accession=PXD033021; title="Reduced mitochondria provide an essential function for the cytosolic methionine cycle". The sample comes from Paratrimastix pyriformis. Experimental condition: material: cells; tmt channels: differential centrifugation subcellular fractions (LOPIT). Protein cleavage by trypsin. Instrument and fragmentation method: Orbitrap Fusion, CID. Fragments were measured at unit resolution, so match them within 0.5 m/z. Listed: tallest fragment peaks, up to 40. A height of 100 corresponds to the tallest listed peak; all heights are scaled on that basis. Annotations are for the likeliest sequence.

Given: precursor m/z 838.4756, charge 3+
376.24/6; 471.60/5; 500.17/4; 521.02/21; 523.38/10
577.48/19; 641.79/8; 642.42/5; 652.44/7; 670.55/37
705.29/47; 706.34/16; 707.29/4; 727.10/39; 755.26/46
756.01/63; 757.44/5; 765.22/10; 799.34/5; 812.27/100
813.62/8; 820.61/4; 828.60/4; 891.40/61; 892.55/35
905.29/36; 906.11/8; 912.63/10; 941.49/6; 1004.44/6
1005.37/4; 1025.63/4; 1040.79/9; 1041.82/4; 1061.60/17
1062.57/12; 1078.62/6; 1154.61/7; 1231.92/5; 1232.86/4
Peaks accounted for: 705.29 [y6] | 891.40 [y7] | 1004.44 [y8] | 1061.60 [y9] | 757.44 [b6] | 828.60 [b7] | 941.49 [b8] | 1040.79 [b9] | 521.02 [b9^2] | 577.48 [b10^2] | 641.79 [b11^2] | 670.55 [b12^2] | 727.10 [b13^2] | 755.26 [b14^2] | 812.27 [b15^2] | 905.29 [b16^2] | 706.34 [y6 iso1] | 892.55 [y7 iso1] | 1005.37 [y8 iso1] | 1041.82 [b9 iso1] | 1062.57 [y9 iso1]
Match: (+229.16)-AASANLALVLEGLGLWPYQAAR (confidence 90%)
Chemical formula: C113[13C]4H186N29[15N]O31
Error: +1.8 ppm
Cleavages seen: 11 of 21
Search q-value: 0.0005
From protein: Ribosome production factor 1 (PAPYR_6219, A0ABQ8UI52)
Organism: Paratrimastix pyriformis
Precursor neutral mass: 2512.405 Da
Cleavage: one end was not made by the enzyme
Stretches of unproven order: A1-L6, P17-R22